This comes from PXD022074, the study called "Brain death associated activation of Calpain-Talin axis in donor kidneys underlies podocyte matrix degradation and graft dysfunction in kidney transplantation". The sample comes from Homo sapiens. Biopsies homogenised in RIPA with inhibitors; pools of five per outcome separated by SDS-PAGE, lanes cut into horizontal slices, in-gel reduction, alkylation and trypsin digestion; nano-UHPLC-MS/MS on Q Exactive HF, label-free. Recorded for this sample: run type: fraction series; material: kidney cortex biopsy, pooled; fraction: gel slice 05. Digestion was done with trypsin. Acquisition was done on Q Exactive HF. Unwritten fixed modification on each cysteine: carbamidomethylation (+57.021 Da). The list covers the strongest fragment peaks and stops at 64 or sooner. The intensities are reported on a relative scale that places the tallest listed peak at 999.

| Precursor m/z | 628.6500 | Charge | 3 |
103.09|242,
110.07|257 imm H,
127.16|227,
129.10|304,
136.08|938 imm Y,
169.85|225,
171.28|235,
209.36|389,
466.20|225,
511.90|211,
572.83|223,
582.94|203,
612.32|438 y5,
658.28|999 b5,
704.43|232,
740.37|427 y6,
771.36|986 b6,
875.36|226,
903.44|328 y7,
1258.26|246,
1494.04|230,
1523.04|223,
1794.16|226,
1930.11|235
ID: REQEDLPLYQHQATR
Probability correct: 0.90
Modifications: none; Chemical formula: C80H126N26O27; Precursor error: -0.2 ppm; Matched intensity: 52%; Backbone bonds with an ion: 5 of 14; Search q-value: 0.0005; Protein: InaD-like protein (PATJ, Q8NI35); Location: 1009-1023; Protein's organism: Homo sapiens